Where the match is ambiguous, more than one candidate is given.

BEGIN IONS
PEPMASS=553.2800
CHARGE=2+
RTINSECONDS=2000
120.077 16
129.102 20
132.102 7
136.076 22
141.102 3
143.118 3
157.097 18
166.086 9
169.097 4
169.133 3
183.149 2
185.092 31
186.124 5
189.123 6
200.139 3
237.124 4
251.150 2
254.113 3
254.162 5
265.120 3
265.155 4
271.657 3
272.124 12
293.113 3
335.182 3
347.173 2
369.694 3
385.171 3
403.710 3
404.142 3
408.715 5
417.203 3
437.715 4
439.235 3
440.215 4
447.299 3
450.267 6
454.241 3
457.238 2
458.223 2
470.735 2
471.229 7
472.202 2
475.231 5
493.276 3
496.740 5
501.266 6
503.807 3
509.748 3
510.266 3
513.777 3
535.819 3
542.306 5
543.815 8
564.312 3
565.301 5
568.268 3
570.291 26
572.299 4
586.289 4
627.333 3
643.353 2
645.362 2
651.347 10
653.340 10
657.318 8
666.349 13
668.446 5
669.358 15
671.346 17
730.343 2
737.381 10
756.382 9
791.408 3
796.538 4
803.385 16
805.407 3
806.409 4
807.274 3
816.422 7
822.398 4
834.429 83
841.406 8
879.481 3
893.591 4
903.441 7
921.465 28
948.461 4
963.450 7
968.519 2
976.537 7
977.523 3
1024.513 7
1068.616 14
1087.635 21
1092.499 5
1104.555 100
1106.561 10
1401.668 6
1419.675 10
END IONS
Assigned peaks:
a2: 157.097
y1: 166.086
b2: 185.092
b3-H2O: 254.113
y2: 265.155
b3: 272.124
internal-PATD: 385.171
y8-H2O++: 408.715
b5: 440.215
y4: 450.267
b10++: 470.735
y5: 565.301
internal-PATDGK: 570.291
y6: 666.349
y7: 737.381
y8-H2O: 816.422
y8: 834.429
b9: 841.406
y9-H2O: 903.441
y9: 921.465
Ranking:
1. SPSPATDGKVF (0.99)
Modified residues: none
Calculated monoisotopic mass: 1104.5451 Da
Error: +0.3 ppm
Explained intensity: 34%
Bonds covered: 8 of 10
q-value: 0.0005
Organism: Homo sapiens
Precursor neutral mass: 1104.545 Da
Order not shown by the fragments: S1-P2, G8-K9

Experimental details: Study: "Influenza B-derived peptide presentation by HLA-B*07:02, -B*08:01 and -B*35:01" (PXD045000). This sample is of Homo sapiens origin. Conditions of this sample: strain: C1R.B*07:02; material: B-lymphoblastoid cells; genotype: transfected with HLA-B*07:02; treatment: uninfected; extract: HLA class I peptides immunopurified with W6/32 antibody; fraction: pool 3. No digest: the peptides were measured without adding a protease. Instrument used: Q Exactive.